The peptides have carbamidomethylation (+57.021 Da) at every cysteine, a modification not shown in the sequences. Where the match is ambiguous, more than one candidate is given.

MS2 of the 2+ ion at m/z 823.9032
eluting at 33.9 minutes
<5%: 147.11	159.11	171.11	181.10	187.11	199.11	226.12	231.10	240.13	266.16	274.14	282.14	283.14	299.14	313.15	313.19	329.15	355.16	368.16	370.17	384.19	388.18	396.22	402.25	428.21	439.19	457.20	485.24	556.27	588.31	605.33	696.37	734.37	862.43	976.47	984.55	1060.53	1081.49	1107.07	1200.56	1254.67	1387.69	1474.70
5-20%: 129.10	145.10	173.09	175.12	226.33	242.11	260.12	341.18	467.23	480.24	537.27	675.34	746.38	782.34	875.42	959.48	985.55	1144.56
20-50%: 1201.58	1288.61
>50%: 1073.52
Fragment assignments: 175.12 = y1; 402.25 = y3; 588.31 = y5; 675.34 = y6; 746.38 = y7; 875.42 = y8; 976.47 = y9; 1073.52 = y10; 537.27 = y10++; 1144.56 = y11; 1201.58 = y12; 1288.61 = y13; 1387.69 = y14; 1474.70 = y15; 173.09 = b2; 260.12 = b3; 242.11 = b3-H2O; 341.18 = b4-H2O; 428.21 = b5-H2O; 485.24 = b6-H2O; 556.27 = b7-H2O; 145.10 = a2; 159.11 = int(SV-CO); 171.11 = int(PT-CO); 181.10 = int(PT-H2O); 187.11 = int(SV); 199.11 = int(PT); 226.12 = int(GAP); 231.10 = int(TE); 274.14 = int(SVS); 313.15 = int(SGAP)
Assignment: TASVSGAPTEASGEQVR, 0.99
PTMs: none; Chemical formula: C66H111N21O28; Calculated mass: 1645.7907 Da; Intensity explained: 71%; Backbone bonds with an ion: 13 of 16; Protein: Centrosomal protein 170B (Cep170b, D4A1G8); Position in protein: 369-385; Species: Rattus norvegicus

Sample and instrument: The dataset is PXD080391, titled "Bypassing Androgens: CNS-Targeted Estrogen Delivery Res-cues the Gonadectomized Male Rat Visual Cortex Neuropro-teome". Source organism: Rattus norvegicus. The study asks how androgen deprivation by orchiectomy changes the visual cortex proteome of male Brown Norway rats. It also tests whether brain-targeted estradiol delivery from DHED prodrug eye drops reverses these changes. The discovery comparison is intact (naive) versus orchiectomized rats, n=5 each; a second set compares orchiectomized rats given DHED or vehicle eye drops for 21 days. Experimental condition: strain: Brown Norway; material: visual cortex. The digesting enzyme was trypsin. For these measurements the instrument was Orbitrap Exploris 480.